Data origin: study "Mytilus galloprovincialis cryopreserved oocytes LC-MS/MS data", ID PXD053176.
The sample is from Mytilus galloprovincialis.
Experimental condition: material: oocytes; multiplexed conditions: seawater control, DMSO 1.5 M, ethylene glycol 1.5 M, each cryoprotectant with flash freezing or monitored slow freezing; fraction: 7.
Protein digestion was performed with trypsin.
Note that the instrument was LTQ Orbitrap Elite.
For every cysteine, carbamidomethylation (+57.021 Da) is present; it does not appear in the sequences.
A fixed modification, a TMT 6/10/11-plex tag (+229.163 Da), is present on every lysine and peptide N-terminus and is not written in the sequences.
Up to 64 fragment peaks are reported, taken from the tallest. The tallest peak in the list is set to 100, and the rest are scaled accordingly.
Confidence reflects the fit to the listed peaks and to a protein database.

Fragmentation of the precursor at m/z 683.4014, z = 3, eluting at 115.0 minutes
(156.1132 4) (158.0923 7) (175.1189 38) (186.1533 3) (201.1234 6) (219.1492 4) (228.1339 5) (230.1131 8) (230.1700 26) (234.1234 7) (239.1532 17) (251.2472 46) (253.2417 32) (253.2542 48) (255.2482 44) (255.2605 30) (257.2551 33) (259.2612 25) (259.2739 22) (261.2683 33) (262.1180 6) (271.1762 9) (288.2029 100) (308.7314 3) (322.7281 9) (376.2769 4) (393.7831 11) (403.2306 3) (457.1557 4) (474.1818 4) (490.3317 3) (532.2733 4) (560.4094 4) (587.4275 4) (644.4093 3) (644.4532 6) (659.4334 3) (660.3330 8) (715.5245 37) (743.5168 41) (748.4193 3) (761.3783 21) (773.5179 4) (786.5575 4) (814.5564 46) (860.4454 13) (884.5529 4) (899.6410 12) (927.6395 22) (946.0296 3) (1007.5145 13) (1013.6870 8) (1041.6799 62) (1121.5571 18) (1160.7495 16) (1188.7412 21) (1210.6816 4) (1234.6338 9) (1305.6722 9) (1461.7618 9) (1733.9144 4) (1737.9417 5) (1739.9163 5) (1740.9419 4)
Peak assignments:
ion	m/z
y1-NH3	158.0923
y1	175.1189
int. VT	201.1234
int. IN	228.1339
int. TQ	230.1131
cleaved tag	230.1700
int. NF-CO	234.1234
int. NF	262.1180
y2-NH3	271.1762
y2	288.2029
b2(2+)	322.7281
y3	403.2306
int. TQED	474.1818
y4	532.2733
b1	587.4275
b8(2+)	644.4093
b2	644.4532
y5	660.3330
a3	715.5245
b3	743.5168
y6	761.3783
a4	786.5575
b4	814.5564
y7	860.4454
a5	899.6410
b5	927.6395
y8	1007.5145
a6	1013.6870
b6	1041.6799
y9	1121.5571
a7	1160.7495
b7	1188.7412
y10	1234.6338
y11	1305.6722
y13	1461.7618
Leading candidate: KGVAINFVTQEDIR
ID confidence: very high, 99%
Chemical formula: C86[13C]8H156N22[15N]2O26; Monoisotopic mass: 2047.1832 Da; Precursor error: -0.4 ppm; Matched intensity: 60%; Bond coverage: 13 of 13; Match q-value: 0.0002; Source protein: RNA helicase (MGAL_10B032389, A0A8B6F7Z1); Residues: 522-535; Protein's organism: Mytilus galloprovincialis; Measured neutral mass: 2047.182 Da; Residues the ladder does not order: none